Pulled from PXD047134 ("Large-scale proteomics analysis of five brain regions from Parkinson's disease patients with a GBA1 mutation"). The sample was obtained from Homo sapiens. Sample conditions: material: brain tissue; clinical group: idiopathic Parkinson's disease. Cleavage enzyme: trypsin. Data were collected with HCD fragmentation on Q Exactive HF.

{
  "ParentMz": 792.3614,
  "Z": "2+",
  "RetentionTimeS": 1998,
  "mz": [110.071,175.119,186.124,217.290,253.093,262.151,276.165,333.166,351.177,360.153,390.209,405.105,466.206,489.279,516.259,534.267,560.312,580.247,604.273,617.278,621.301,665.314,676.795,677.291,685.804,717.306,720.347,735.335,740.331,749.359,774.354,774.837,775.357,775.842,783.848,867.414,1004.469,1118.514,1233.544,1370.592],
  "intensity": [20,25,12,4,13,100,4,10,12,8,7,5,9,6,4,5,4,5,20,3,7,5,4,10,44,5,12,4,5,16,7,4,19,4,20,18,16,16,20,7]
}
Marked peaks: {"y1 +R": 175.12, "y2 +T": 276.17, "y3 +N": 390.21, "y4 +V": 489.28, "y5 +A": 560.31, "y6 +C[+57.0215]": 720.35, "y7 +F": 867.41, "y8 +H": 1004.47, "y9 +N": 1118.51, "y10 +D": 1233.54, "y10++": 617.28, "y11 +H": 1370.59, "y11++": 685.80, "y12++ +V": 735.34, "b3 +NVH": 351.18, "b4 +D": 466.21, "b5 +N": 580.25, "b6 +H": 717.31, "y11-H2O++": 676.80, "y11-NH3++": 677.29, "b3-H2O": 333.17, "a2": 186.12, "precursor-NH3++": 783.85, "HD internal": 253.09, "imm H": 110.07}
Peptide candidates:
1. NVHDNHFC[+57.0215]AVNTR (99%)
Modifications: carbamidomethylation on C8
Bonds covered: 12 of 12
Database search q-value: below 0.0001
Protein: Coronin-2B (CORO2B, Q9UQ03)
Position in protein: 39-51
Taxon: Homo sapiens
Measured neutral mass: 1582.708 Da
Order not fixed by the main ion series: none